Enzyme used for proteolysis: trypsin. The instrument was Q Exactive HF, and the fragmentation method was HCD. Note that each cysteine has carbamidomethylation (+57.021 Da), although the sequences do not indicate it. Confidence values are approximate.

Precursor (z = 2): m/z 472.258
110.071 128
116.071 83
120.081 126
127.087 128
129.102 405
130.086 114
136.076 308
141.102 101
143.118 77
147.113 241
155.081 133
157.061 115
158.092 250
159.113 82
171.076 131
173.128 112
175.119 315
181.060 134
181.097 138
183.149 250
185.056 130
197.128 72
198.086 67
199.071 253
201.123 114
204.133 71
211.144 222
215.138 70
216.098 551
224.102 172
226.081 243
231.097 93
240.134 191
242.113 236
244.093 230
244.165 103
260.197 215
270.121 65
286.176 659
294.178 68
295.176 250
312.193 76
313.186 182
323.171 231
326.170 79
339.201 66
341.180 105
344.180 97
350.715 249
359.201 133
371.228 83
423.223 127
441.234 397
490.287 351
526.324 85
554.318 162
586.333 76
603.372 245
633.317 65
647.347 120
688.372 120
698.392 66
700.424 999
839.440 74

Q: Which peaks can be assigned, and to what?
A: 129.102 y1-H2O | 130.086 y1-NH3 | 147.113 y1 | 216.098 a2 | 226.081 b2-H2O | 244.093 b2 | 260.197 y2 | 294.178 internal-PLT-H2O | 312.193 internal-PLT | 326.170 internal-LTE-H2O | 344.180 internal-LTE | 350.715 y6^2 | 371.228 y3-H2O | 441.234 internal-EPLT | 490.287 y4 | 554.318 internal-PLTEI | 603.372 y5 | 700.424 y6

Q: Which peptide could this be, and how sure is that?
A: NEPLTEIK
Probability: 99%

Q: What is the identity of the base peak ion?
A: m/z 700.424 is identified as y6, representing the last 6 residues (PLTEIK), charge 1+.